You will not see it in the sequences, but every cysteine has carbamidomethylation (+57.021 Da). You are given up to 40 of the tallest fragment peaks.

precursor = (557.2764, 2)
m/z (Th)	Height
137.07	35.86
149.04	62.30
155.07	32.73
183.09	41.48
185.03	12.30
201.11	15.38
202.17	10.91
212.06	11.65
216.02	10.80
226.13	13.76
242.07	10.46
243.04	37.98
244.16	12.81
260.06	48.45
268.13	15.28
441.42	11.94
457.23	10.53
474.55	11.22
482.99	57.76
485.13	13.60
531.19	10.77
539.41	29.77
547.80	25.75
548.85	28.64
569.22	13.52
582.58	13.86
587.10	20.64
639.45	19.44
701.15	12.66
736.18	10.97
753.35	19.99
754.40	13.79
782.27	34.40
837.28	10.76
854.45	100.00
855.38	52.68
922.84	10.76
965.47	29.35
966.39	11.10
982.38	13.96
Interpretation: MQTNNQELK[+8.0142]
Probability correct: 0.99
Chemical formula: C38[13C]6H76N12[15N]2O17S; Error: +0.6 ppm; Share of listed intensity explained: 46%; Residues whose order the peaks leave open: N5-E7
Peak labels:
- y1-H2O, 137.07
- y1, 155.07
- b2-H2O, 242.07
- b2-NH3, 243.04
- b2, 260.06
- y2, 268.13
- b4-H2O, 457.23
- y5, 639.45
- y6, 753.35
- y7, 854.45
- y7 M+1, 855.38
- y8-NH3, 965.47
- y8-NH3 M+1, 966.39
- y8, 982.38

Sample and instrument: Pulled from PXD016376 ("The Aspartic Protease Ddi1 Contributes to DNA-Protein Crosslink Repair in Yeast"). The material is from Saccharomyces cerevisiae. The sample: material: chromatin fraction. Cleaved with trypsin. The measurements used Orbitrap Fusion as the mass spectrometer and HCD for fragmentation. The fragment scans are low resolution (about ±0.5 m/z).